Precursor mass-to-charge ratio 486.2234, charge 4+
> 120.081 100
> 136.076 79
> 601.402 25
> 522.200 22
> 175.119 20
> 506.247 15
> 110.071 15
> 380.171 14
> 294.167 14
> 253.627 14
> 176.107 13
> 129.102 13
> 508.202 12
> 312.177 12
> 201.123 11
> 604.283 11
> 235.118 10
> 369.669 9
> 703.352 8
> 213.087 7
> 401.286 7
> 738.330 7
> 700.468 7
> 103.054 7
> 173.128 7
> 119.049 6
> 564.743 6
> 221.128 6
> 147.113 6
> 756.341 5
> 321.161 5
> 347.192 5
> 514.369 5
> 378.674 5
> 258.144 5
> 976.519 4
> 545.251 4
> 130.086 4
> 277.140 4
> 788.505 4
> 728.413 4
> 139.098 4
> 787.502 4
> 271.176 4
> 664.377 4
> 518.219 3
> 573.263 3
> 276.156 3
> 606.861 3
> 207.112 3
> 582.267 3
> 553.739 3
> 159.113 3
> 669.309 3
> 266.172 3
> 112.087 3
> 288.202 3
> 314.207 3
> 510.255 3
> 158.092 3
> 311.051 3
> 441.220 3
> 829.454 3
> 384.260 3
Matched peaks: y1 at 147.113 | y2 at 276.156 | y3 at 347.192 | y4 at 510.255 | y9 2+ at 582.267 | b2 at 235.118 | b4 at 545.251 | b8 2+ at 522.200 | y1-H2O at 129.102 | y1-NH3 at 130.086 | y2-H2O at 258.144 | y9-H2O 2+ at 573.263 | b3-H2O at 380.171 | Imm-H at 110.071 | Imm-F at 120.081 | Imm-Y at 136.076
Peptide call: HPYFYAPELLYYAEK + a calcium ion in place of two protons (+37.947 Da) (site open)
Confidence: high
Source protein: Albumin (Alb, P02770); Species: Rattus norvegicus

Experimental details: Biological source: Rattus norvegicus. The study defines the protein composition of scent marks deposited by female rats and compares it with voided urine and clitoral gland extracts to identify the tissue origin of scent proteins. Samples come from Brown Norway and Wistar Han laboratory females and from wild-caught females, and were analysed by label-free quantitative proteomics. The sample: method: nanoLC-MS/MS, data-dependent acquisition, label-free. The peptides result from digestion with trypsin.